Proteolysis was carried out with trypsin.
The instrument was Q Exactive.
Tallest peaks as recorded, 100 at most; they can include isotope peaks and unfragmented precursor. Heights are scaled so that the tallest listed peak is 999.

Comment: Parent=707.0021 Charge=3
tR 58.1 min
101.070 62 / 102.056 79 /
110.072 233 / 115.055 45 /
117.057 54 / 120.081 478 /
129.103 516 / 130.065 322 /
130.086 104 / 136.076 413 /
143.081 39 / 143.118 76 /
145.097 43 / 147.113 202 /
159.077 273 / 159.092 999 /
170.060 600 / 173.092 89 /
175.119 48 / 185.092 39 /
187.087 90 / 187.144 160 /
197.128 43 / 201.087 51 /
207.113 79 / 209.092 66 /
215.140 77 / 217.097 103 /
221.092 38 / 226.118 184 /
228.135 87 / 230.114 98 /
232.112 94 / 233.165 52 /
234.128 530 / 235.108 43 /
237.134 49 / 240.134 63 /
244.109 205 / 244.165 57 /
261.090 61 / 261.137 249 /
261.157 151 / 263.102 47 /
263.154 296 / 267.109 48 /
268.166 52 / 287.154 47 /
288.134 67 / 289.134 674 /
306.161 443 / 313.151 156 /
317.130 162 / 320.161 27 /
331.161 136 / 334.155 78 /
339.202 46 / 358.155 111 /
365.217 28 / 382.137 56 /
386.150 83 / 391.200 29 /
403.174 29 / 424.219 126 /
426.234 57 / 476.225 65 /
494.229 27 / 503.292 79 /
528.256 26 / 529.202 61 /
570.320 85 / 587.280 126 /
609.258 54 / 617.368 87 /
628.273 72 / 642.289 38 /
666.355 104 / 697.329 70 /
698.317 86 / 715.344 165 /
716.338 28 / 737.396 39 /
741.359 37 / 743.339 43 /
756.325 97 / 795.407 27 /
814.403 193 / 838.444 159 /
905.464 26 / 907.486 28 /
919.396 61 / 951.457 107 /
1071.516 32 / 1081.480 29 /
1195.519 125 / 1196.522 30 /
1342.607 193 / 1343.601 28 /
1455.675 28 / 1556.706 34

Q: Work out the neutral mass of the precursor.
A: (m/z − 1.00728) × 3 = 2117.984 Da.

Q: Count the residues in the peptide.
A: 17 residues in total.

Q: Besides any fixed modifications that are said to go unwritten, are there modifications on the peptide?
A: No, nothing to report.

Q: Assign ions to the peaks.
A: 101.07 is Q immonium; 102.06 is E immonium; 110.07 is H immonium; 120.08 is F immonium; 129.10 is y1-H2O; 130.09 is y1-NH3; 136.08 is Y immonium; 147.11 is y1; 159.09 is W immonium; 230.11 is int SAA; 261.16 is y2; 306.16 is a2; 331.16 is int SAAT; 334.16 is b2; 382.14 is int DEH; 391.20 is int VQY; 403.17 is b3-H2O; 424.22 is y3; 528.26 is int HVQY; 529.20 is int FDEH; 587.28 is y4; 698.32 is y5-NH3; 715.34 is y5; 814.40 is y6; 951.46 is y7; 1195.52 is y9; 1196.52 is y9 isotope; 1342.61 is y10; 1343.60 is y10 isotope; 1455.68 is y11

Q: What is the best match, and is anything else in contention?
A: WFSAATLFDEHVQYYNK [firm, 99%]